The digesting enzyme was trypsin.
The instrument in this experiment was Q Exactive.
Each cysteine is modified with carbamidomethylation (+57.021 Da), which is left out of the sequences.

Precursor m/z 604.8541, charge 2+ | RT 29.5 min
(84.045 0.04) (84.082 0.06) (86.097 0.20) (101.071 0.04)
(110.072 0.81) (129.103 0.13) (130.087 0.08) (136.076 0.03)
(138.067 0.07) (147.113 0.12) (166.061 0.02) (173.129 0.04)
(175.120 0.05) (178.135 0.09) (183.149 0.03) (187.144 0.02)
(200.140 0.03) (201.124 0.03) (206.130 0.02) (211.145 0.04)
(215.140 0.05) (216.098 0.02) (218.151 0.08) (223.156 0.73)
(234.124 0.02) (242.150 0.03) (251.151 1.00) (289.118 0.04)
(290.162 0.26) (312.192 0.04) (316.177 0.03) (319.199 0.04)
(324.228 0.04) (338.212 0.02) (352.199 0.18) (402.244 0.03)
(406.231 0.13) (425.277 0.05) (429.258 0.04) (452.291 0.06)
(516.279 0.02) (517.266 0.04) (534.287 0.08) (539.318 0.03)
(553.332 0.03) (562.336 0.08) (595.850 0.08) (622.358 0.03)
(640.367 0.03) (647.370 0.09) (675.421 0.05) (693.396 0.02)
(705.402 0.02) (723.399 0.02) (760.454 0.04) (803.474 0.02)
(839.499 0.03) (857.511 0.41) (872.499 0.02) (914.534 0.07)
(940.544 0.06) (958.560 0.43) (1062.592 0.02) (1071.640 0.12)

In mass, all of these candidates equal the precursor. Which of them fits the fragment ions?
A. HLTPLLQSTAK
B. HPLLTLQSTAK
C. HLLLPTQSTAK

A, which is HLTPLLQSTAK. Matches among the b and y ions: 19 for A, 13 for B and 13 for C.

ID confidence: 99%
Interpreted peaks:
- Imm-Q-NH3, 84.045
- Imm-K-NH3, 84.082
- Imm-L/I, 86.097
- Imm-Q, 101.071
- Imm-H, 110.072
- y1-H2O, 129.103
- y1-NH3, 130.087
- y1, 147.113
- internal PL-CO, 183.149
- internal LT-CO, 187.144
- y2-H2O, 200.140
- y2-NH3, 201.124
- internal PL, 211.145
- internal LT, 215.140
- internal QS, 216.098
- y2, 218.151
- a2, 223.156
- internal LQ, 242.150
- b2, 251.151
- internal LTP, 312.192
- y3, 319.199
- internal PLL, 324.228
- b6++, 338.212
- b3, 352.199
- b7++, 402.244
- y4, 406.231
- internal LTPL, 425.277
- y8++, 429.258
- internal PLLQ, 452.291
- y5-H2O, 516.279
- y5-NH3, 517.266
- y5, 534.287
- internal PLLQS, 539.318
- b5, 562.336
- prec-H2O++, 595.850
- internal PLLQST, 640.367
- y6, 647.370
- b6, 675.421
- y7, 760.454
- b7, 803.474
- y8-H2O, 839.499
- y8, 857.511
- b8-H2O, 872.499
- y9-H2O, 940.544
- y9, 958.560
- b10, 1062.592
- y10, 1071.640